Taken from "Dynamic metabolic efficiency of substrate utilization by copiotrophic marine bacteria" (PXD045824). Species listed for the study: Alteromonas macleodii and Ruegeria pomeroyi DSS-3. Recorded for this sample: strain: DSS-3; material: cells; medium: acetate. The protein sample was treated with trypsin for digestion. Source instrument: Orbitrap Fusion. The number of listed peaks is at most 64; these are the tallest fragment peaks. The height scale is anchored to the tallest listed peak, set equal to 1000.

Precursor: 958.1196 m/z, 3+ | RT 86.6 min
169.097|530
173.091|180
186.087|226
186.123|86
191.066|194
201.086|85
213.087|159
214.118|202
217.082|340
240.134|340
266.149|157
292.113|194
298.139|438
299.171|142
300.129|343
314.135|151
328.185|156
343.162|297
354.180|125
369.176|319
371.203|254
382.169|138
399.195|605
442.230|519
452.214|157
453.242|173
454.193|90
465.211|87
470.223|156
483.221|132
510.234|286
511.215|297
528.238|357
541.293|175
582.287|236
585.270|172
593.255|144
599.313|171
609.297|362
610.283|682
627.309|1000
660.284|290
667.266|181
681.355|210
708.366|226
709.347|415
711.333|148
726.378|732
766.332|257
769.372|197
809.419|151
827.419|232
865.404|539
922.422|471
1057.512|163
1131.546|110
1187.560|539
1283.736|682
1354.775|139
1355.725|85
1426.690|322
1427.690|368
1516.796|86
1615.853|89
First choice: IEDHGDVVGPPAPAAPDTSALTTPAEATDG 0.90
Mods: none | Matched intensity: 21% | Backbone bonds with an ion: 10 of 29 | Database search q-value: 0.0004 | Protein match: Cell shape-determining protein MreC (mreC, Q5LWC3) | Position in protein: 282-311 | Precursor neutral mass: 2871.337 Da | Residues the ladder does not order: I1-D6, P11-A12, P13-A15, P16-T23, P24-A27, D29-G30
Fragment assignments:
191.066  y(2)
292.113  y(3)
660.284  y(7)
667.266  b(6)
766.332  b(7)
865.404  b(8)
922.422  b(9)
510.234  b(10)^2+
1187.560  b(12)
1426.690  b(15)
1427.690  b(15) iso1